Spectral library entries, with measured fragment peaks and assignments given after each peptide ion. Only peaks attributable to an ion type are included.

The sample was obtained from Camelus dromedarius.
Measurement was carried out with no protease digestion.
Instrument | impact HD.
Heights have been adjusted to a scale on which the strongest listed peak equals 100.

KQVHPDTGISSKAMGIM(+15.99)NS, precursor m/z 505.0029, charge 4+
318.148 9 internal GIM(+15.99)
350.103 21 y3-NH3
353.188 11 b6++
359.192 8 internal TGIS
403.712 10 b7++
423.214 12 b8-H2O++
432.222 22 b8++
488.764 15 b9++
493.287 100 b4
513.265 8 b15+++
520.209 11 y5-NH3
532.279 15 b10++
550.962 10 b16+++
822.387 8 y16-H2O++
863.437 17 b8
Match probability: 0.85
Close rivals: KQVHPDTGISSKAM(+15.99)GIMNS (confidence 0.15)